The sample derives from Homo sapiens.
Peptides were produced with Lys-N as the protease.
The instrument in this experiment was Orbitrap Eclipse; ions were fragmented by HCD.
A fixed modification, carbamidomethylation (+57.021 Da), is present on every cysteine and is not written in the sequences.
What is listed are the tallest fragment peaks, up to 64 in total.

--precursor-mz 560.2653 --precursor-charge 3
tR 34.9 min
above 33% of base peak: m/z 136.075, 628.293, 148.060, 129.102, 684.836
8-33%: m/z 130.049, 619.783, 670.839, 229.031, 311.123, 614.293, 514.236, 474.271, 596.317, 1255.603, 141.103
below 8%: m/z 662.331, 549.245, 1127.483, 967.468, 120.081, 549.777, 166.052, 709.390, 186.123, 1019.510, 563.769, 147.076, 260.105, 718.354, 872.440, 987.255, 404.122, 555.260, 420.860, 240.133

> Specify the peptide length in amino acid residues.
A total of 13 residues.

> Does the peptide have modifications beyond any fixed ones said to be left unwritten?
No reportable modification.

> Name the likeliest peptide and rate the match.
KCNEQPNRVEIYE
Probability: 99%
Next best: none found

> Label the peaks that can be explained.
148.060: y1, 311.123: y2, 1019.510: y8, 514.236: b8^2, 563.769: b9^2, 628.293: b10^2, 684.836: b11^2, 130.049: y1-18, 555.260: b9-17^2, 619.783: b10-17^2, 404.122: int CNE, 136.075: imm. Y

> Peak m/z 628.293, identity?
The signal at m/z 628.293 corresponds to b10^2, namely the first 10 residues (KCNEQPNRVE), charge 2+.

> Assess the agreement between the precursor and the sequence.
The calculated m/z equals 560.2666; accordingly, the error equals -2.4 ppm.

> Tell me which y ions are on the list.
y1, y2 and y8.